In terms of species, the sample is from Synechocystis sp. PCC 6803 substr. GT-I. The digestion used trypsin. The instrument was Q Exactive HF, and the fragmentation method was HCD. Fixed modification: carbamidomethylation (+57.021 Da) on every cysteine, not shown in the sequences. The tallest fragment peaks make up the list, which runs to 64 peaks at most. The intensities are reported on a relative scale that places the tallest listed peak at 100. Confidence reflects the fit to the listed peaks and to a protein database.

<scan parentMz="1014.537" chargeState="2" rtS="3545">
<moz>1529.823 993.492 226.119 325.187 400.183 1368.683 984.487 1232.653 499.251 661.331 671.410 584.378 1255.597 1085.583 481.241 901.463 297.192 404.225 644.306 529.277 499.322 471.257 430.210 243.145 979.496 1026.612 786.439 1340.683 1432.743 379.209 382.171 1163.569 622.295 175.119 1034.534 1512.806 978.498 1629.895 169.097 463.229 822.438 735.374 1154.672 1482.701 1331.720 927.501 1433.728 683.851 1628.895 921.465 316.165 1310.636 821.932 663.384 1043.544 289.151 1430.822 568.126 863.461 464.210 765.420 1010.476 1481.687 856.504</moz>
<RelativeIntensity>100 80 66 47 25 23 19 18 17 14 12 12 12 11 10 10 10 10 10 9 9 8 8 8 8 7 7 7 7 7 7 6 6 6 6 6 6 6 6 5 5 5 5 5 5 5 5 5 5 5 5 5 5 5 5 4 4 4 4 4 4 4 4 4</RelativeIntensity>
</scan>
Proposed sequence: SSPQVPTVFAIDDSPLNLK (prob. 0.99)
Modifications: none | Bond coverage: 10 of 18 | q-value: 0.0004
Peaks accounted for: 325.187 internal-PQV | 382.171 b4-H2O | 400.183 b4 | 471.257 a5 | 481.241 b5-H2O | 499.251 b5 | 584.378 y5 | 671.410 y6 | 765.420 y14 2+ | 786.439 y7 | 901.463 y8 | 927.501 y17 2+ | 1085.583 y10 | 1232.653 y11 | 1331.720 y12 | 1512.806 y14-NH3 | 1529.823 y14 | 1628.895 y15 | 1629.895 y15 iso1
Likely co-fragmented peptide: WGDSTGNFNQWIQDGFR, 2+, precursor 1014.45. Ions: 175.119 y1 | 379.209 y3 | 622.295 y5 | 735.374 y6 | 921.465 y7 | 1310.636 y10 | 1481.687 y12